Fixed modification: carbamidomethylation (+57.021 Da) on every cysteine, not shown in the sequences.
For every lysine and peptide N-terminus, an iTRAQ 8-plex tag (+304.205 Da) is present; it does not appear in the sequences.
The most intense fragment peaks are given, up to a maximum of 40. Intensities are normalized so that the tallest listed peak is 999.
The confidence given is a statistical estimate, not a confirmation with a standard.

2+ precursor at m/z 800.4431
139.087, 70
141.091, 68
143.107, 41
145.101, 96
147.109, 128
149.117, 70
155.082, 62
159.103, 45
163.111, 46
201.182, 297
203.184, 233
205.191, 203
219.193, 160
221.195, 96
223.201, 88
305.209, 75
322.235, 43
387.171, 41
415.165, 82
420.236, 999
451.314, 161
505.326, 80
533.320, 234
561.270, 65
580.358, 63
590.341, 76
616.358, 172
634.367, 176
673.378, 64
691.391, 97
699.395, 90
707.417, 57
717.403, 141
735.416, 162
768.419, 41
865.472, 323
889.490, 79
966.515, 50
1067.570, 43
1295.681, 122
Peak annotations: 420.236 = b1 | 865.472 = y5 | 533.320 = b2 | 634.367 = b3 | 616.358 = b3-H2O | 735.416 = b4 | 451.314 = y1 | 717.403 = b4-H2O | 415.165 = internal PGME | 505.326 = a2 | 889.490 = b6 | 305.209 = intact tag | 580.358 = y2 | 155.082 = internal PG | 707.417 = a4 | 966.515 = y6 | 1067.570 = y7 | 768.419 = y4 | 387.171 = internal TPGM
Best candidate: DLTTPGMEK
Conf.: 0.99
Mass error: -5.2 ppm; Matched intensity: 58%; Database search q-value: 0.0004; Organism: Capra hircus

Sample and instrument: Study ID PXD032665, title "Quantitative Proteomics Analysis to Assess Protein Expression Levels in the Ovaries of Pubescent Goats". The sample derives from Capra hircus. The proteins underwent trypsin digestion. Which instrument? Q Exactive HF.